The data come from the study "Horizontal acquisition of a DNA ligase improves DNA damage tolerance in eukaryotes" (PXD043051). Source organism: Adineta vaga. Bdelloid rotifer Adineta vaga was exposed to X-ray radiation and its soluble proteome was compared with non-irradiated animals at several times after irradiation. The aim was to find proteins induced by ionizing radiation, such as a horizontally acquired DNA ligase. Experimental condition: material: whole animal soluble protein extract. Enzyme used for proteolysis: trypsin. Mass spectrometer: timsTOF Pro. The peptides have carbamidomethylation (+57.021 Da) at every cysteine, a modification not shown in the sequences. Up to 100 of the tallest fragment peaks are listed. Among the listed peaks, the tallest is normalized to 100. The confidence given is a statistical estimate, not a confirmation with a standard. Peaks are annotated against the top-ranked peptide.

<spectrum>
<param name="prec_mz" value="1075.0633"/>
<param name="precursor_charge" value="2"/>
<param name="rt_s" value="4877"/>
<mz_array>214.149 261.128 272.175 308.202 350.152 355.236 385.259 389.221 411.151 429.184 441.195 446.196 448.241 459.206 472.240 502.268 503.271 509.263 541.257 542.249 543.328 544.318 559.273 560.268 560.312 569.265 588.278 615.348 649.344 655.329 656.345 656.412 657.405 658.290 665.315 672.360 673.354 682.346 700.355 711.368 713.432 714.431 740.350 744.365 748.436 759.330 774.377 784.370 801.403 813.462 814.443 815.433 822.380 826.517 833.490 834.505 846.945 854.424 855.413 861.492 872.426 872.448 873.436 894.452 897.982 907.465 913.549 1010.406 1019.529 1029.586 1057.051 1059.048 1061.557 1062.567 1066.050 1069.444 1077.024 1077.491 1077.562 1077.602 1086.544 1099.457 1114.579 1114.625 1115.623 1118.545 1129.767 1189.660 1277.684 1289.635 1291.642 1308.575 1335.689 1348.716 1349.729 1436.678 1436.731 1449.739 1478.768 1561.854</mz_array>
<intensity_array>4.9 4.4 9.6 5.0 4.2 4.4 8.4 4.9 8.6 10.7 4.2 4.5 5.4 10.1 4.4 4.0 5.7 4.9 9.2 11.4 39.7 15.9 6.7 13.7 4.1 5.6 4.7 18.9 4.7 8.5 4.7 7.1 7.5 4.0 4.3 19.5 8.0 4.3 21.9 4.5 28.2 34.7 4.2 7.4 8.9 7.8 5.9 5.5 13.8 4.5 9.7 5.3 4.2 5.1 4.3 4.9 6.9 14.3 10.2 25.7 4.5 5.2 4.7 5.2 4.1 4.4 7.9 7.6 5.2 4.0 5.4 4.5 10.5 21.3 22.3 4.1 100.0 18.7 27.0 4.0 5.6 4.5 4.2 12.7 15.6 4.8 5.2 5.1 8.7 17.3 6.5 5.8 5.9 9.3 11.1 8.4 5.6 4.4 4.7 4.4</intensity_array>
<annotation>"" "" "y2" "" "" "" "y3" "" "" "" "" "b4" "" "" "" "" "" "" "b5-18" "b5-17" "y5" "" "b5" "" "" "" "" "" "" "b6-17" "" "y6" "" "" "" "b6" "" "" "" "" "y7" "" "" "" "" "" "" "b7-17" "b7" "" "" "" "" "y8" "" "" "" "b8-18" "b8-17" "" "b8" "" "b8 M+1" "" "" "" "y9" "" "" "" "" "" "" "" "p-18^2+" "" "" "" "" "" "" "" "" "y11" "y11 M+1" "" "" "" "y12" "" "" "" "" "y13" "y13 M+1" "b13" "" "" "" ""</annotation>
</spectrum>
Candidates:
* QTSELLEAYSNSIGLGTLPR | confident
Modified residues: none; Chemical formula: C93H153N25O33; Monoisotopic mass: 2148.1063 Da; Share of listed intensity explained: 32%; Backbone bonds with an ion: 13 of 19; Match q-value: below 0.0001; Neutral mass: 2148.112 Da; Order taken from the database: Q1-E4, S10-N11, G16-T17, P19-R20